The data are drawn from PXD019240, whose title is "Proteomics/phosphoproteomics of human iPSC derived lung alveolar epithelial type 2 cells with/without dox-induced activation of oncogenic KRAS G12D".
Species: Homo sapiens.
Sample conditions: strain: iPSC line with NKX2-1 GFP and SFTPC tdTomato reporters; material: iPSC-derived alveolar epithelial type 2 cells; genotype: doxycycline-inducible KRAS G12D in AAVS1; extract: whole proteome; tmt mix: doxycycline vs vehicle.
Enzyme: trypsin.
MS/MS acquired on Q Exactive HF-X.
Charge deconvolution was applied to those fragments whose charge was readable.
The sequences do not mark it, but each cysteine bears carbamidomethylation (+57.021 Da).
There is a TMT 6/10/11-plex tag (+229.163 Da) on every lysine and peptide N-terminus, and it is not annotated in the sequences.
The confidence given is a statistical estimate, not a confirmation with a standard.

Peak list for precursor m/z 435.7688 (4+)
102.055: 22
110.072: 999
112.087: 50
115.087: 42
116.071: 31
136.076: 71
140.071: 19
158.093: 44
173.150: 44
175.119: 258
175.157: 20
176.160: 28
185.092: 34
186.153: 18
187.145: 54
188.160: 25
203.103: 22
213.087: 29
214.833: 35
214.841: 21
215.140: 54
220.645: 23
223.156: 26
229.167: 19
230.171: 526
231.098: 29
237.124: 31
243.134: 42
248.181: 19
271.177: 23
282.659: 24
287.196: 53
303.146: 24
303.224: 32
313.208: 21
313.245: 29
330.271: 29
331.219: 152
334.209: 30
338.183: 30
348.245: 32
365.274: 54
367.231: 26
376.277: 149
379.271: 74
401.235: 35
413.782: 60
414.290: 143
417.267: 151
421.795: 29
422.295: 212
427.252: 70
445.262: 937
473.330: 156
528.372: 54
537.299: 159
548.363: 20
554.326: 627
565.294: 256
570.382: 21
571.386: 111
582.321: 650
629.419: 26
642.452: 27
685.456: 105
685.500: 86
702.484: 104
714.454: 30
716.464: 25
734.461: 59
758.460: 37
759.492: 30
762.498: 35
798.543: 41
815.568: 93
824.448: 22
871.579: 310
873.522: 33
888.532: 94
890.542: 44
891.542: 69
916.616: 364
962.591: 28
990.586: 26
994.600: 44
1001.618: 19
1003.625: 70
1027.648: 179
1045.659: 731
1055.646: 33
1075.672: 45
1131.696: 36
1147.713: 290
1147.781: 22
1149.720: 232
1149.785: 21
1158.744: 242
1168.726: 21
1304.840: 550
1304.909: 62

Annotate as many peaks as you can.
175.119 y_1 +R | 702.484 y_4 +GKL | 815.568 y_5 +L | 916.616 y_6 +T | 1045.659 y_7 +E | 1158.744 y_8 +I | 331.219 b_1 +T | 445.262 b_2 +N | 582.321 b_3 +H | 824.448 b_5 +IE | 158.093 y_1-17 | 271.177 y_2-17 | 685.456 y_4-17 | 798.543 y_5-17 | 1027.648 y_7-18 | 427.252 b_2-18 | 565.294 b_3-17 | 282.659 b_3-18(2+) | 303.224 a_1 | 417.267 a_2 | 554.326 a_3 | 187.145 int TL-28 | 203.103 int ET-28 | 213.087 int ET-18 | 215.140 int TL | 231.098 int ET | 243.134 int IE | 528.372 int LGK | 629.419 int TLGK | 102.055 E immonium | 110.072 H immonium | 112.087 R-17 immonium | 230.171 intact tag

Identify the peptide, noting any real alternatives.
TNHIETLGKLR
Confidence: almost certain

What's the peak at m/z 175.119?
The peak at m/z 175.119 is assigned to y_1, which represents the last residue (R), charge 1+.

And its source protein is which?
General transcription factor 3C polypeptide 1 (GTF3C1, Q12789), residues 270 to 280.